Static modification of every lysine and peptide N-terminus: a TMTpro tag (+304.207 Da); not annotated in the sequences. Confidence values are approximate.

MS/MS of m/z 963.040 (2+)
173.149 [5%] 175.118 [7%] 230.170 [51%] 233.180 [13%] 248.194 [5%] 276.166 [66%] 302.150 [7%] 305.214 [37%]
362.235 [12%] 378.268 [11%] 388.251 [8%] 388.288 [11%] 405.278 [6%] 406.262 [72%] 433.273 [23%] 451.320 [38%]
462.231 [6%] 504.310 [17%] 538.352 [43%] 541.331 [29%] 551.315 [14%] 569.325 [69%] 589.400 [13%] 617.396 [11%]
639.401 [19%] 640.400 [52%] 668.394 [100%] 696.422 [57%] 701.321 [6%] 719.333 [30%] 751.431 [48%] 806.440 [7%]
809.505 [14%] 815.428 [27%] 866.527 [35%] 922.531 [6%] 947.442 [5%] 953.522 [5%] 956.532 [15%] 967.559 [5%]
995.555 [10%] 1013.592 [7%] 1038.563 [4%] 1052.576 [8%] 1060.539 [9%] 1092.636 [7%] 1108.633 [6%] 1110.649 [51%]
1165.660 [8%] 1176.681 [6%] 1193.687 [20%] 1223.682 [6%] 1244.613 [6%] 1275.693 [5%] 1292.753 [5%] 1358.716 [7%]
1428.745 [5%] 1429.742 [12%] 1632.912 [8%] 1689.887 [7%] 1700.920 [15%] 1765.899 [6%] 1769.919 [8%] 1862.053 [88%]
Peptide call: TYVM[+15.9949]PFGLGTSK (0.99)
Elemental formula: C76[13C]14H143N15[15N]4O24S | Intensity explained: 60% | From protein: Cytochrome P450 7B1 (Cyp7b1, Q60991) | Taxon: Mus musculus | Measured neutral mass: 1924.065 Da | Stretches of unproven order: none
Peak identities: 451.320 = y1 | 538.352 = y2 | 639.401 = y3 | 696.422 = y4 | 809.505 = y5 | 866.527 = y6 | 1013.592 = y7 | 1110.649 = y8 | 406.262 = b1 | 569.325 = b2 | 668.394 = b3 | 815.428 = b4 | 1092.636 = y8-H2O | 1193.687 = y9-CH4SO | 1292.753 = y10-CH4SO | 551.315 = b2-H2O | 751.431 = b4-CH4SO | 995.555 = b6-CH4SO | 1052.576 = b7-CH4SO | 1165.660 = b8-CH4SO | 378.268 = a1 | 541.331 = a2 | 640.400 = a3 | 302.150 = int. PFG | 305.214 = cleaved tag

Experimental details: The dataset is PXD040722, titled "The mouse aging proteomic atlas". Source species: Mus musculus. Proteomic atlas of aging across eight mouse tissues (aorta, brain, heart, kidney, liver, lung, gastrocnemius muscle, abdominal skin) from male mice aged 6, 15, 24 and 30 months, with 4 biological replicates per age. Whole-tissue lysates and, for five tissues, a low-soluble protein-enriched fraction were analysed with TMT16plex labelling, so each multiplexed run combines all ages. Conditions of this sample: strain: C57BL/6J; genotype: wild type; mixed in run: ages 6, 15, 24 and 30 months. The sample was digested using trypsin. The data come from Orbitrap Fusion Lumos.